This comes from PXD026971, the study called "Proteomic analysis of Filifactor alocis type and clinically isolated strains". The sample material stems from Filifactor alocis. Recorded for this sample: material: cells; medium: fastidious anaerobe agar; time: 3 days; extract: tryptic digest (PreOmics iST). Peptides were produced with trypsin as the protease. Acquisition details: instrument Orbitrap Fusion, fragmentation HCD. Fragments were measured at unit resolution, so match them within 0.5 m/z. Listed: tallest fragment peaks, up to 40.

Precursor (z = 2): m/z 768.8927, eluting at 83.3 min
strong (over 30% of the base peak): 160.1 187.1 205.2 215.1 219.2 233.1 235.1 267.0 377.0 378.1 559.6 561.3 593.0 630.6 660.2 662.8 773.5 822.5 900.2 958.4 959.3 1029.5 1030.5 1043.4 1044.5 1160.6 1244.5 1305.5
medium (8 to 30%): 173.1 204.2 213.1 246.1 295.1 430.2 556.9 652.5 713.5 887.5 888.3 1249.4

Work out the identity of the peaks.
204.2 (y2) | 205.2 (a2) | 215.1 (b2-H2O) | 233.1 (b2) | 377.0 (b4) | 430.2 (y4) | 561.3 (b6-H2O) | 660.2 (y6) | 773.5 (y7) | 887.5 (y8) | 958.4 (y9) | 1029.5 (y10) | 1030.5 (y10+i) | 1160.6 (y11)

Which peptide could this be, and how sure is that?
MTGSMAANLTEILGK [near certain, 99%]

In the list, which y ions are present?
y2, y4, y6, y7, y8, y9, y10 and y11.

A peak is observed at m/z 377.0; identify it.
The ion observed at m/z 377.0 is b4. It represents the first 4 residues (MTGS), charge 1+.

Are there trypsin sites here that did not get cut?
Missed cleavages: none.

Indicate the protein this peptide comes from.
Alkaline shock protein (HMPREF0389_00708, D6GPT5), residues 44 to 58.